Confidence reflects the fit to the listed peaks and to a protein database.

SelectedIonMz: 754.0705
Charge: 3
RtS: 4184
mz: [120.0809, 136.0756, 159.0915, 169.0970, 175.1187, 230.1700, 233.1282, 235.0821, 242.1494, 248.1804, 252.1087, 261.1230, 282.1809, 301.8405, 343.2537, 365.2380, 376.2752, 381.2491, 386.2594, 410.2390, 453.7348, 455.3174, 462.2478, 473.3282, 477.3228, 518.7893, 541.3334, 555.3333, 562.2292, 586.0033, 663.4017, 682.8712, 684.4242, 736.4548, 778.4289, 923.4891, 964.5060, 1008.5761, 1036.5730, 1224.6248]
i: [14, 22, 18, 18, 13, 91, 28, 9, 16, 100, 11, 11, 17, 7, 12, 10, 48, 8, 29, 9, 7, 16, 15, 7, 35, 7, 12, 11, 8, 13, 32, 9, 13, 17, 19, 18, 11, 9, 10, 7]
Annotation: immonium Y at 136.0756, immonium W at 159.0915, intact tag at 230.1700, y1 at 376.2752, internal IGIP at 381.2491, b7-NH3++ at 453.7348, b7++ at 462.2478, y2 at 477.3228, b8++ at 518.7893, internal PYWD at 562.2292, y3 at 663.4017, y4 at 778.4289, b7 at 923.4891, y5 at 964.5060, a8 at 1008.5761, b8 at 1036.5730, y7 at 1224.6248
Ranking:
- [+229.1629]-NHGSQIGIPYWDWTK[+229.1629] - 99%
Modified residues: a TMT 6/10/11-plex tag on the N-terminus and a TMT 6/10/11-plex tag on K15
Formula: C100[13C]8H156N24[15N]2O27
Calculated mass: 2259.1842 Da
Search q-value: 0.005
Protein: Hemocyanin type 1 (A0A7R6RYX0)
Position in protein: 3010-3024
Order taken from the database: N1-G7, P9-Y10

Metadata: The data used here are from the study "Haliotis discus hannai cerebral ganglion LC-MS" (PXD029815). This sample is of Haliotis discus hannai origin. Recorded for this sample: run type: fraction series; material: cerebral ganglion; time of day: 00:00 (group D) and 12:00 (group L) mixed in TMT set. Digested with trypsin. The instrument in this experiment was LTQ FT; ions were fragmented by HCD.